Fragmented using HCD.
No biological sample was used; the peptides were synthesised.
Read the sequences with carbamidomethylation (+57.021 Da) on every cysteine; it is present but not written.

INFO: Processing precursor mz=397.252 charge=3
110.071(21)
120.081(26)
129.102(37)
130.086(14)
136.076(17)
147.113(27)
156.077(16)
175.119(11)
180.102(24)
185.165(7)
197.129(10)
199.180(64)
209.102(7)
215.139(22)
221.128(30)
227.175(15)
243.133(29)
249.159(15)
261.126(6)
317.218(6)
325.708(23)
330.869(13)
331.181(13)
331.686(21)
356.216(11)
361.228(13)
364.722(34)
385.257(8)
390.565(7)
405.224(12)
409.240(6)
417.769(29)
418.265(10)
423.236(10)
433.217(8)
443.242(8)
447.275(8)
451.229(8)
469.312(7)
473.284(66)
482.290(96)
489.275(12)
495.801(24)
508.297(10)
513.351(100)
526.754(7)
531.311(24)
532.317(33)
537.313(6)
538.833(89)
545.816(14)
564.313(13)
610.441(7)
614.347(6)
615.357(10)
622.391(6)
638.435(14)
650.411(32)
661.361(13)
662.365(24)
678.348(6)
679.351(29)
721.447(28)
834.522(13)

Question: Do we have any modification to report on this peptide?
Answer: Modifications to report: none.

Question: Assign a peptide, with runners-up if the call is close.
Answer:
- IIELAHPRIK (prob. 99%)

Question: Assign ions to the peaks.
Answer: y4 = 513.35, y8^2+ = 482.29, y9^2+ = 538.83, y8-H2O^2+ = 473.28, a2 = 199.18, y1-H2O = 129.10, y5 = 650.41, int(IE) = 243.13, y7^2+ = 417.77, y6 = 721.45, y1 = 147.11, y5^2+ = 325.71, int(IE-CO) = 215.14, H immonium = 110.07, b2 = 227.18, y1-NH3 = 130.09, y6^2+ = 361.23, b3 = 356.22, int(ELAH) = 451.23, int(AH) = 209.10

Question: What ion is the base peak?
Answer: At m/z 513.351: y4, corresponding to the last 4 residues (PRIK), charge 1+.

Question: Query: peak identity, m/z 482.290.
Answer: The identity of the m/z 482.290 peak is y8^2+: the last 8 residues (ELAHPRIK), charge 2+.

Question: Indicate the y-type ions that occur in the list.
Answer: y1, y4, y5, y6, y7, y8 and y9.